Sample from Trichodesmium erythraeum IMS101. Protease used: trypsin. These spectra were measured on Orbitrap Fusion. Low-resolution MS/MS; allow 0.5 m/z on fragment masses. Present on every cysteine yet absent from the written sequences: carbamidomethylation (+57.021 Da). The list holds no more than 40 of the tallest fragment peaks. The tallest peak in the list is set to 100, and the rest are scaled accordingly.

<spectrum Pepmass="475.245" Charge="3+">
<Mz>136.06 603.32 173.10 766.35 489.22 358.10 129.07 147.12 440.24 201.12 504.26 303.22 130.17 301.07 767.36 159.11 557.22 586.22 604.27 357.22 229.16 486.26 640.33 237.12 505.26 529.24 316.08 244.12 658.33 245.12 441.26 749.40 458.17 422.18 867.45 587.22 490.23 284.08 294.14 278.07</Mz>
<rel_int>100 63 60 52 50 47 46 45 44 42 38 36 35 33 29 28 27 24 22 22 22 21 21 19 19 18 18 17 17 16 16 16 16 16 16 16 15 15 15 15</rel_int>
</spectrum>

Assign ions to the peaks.
129.07 [y1-H2O]; 136.06 [imm(Y)]; 147.12 [y1]; 159.11 [imm(W)]; 229.16 [y2-NH3]; 244.12 [b4²⁺]; 303.22 [y3]; 357.22 [b3]; 486.26 [b4]; 489.22 [y4]; 490.23 [y4 isotope]; 557.22 [b5]; 586.22 [y5-NH3]; 603.32 [y5]; 604.27 [y5 isotope]; 640.33 [b6-H2O]; 658.33 [b6]; 749.40 [y6-NH3]; 766.35 [y6]; 767.36 [y6 isotope]; 867.45 [y7]

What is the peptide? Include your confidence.
KLDEATYNWGVK (confidence 0.99)

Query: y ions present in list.
y1, y3, y4, y5, y6 and y7.

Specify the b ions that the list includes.
b3, b4, b5 and b6.